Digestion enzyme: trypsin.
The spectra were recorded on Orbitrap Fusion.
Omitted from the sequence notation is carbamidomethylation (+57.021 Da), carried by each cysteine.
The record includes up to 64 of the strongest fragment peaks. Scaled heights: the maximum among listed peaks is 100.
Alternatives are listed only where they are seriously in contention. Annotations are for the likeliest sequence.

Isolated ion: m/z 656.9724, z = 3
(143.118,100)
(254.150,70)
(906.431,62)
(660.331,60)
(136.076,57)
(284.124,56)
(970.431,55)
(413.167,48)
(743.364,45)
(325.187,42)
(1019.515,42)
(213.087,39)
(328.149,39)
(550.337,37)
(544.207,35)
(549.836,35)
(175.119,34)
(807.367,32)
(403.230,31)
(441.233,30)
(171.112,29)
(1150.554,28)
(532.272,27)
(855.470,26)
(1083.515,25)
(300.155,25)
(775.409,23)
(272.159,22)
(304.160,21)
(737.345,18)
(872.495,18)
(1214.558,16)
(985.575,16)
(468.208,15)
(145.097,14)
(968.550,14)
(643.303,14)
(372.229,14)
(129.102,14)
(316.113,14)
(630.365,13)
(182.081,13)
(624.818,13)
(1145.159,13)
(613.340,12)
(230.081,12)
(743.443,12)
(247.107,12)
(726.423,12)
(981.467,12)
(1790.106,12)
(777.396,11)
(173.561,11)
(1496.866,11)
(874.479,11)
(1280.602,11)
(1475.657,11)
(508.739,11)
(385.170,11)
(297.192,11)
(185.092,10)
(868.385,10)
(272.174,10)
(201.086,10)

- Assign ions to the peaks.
  y1 +R at 175.12, y2 +E at 304.16, y3 +V at 403.23, y4 +E at 532.27, y5 +Q at 660.33, y6 +M[+15.9949] at 807.37, y7 +Y at 970.43, y8 +L at 1083.52, y9 +M at 1214.56, b2 +GL at 171.11, b3 +T at 272.16, y5-NH3 at 643.30, y6-CH4SO at 743.36, y7-CH4SO at 906.43, y8-CH4SO at 1019.52, y9-CH4SO at 1150.55, b3-H2O at 254.15, b4-H2O at 325.19, b8-H2O at 737.35, b9-H2O at 868.39, b10-H2O at 981.47, a2 at 143.12, PD-CO internal at 185.09, AE internal at 201.09, PD internal at 213.09, APD internal at 284.12, DAE internal at 316.11, TAPD internal at 385.17, PDAE internal at 413.17, PDAEM internal at 544.21, Y immonium at 136.08

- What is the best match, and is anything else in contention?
  GLTAPDAEMLYM[+15.9949]QEVER (0.99)